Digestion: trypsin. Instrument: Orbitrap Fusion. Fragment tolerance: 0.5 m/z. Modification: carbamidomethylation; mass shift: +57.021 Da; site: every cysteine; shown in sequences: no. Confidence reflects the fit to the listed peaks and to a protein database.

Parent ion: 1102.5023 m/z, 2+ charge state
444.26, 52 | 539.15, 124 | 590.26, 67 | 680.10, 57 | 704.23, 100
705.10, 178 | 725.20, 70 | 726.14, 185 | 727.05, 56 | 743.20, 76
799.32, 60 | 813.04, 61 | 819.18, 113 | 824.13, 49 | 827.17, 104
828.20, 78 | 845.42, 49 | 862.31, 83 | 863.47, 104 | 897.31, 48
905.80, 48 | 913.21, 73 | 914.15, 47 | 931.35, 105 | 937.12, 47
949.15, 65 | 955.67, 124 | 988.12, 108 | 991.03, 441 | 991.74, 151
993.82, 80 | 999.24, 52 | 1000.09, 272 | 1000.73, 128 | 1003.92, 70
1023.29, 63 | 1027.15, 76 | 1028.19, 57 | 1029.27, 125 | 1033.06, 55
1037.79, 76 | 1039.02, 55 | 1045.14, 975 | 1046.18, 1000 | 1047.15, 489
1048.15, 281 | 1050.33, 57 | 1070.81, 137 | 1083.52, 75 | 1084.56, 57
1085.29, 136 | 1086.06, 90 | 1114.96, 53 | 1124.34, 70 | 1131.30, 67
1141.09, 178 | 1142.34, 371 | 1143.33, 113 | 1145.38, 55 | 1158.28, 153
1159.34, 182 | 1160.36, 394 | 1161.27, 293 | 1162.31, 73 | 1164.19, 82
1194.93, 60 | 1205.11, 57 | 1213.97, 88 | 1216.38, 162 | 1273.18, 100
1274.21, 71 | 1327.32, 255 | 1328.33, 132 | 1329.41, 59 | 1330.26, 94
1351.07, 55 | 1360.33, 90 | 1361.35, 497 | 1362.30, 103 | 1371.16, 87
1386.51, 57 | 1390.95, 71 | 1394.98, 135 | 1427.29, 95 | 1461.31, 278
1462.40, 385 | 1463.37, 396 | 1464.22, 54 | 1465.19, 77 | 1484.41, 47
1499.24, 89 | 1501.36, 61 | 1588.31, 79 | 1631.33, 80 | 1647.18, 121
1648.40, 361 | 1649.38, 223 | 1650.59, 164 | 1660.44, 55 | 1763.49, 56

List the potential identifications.
DNLTLWTSDLPEDGGEEQGK - 99%

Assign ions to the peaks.
1046.18 b9+, 1045.14 y10+, 1047.15 b9+ isotope, 1142.34 b10-NH3+, 1461.31 y14+, 726.14 b6-NH3+, 1159.34 b10+, 1158.28 y11+, 1029.27 b9-NH3+, 539.15 b5-H2O+, 1143.33 b10-NH3+ isotope, 819.18 y8+, 931.35 b8+ or y17++, 827.17 b7-NH3+, 704.23 y7+, 1273.18 y12+, 1360.33 y13+, 743.20 b6+, 1027.15 y10-H2O+, 913.21 b8-H2O+, 1274.21 y12+ isotope, 725.20 b6-H2O+, 1131.30 a10+, 727.05 b6-NH3+ isotope, 824.13 y15++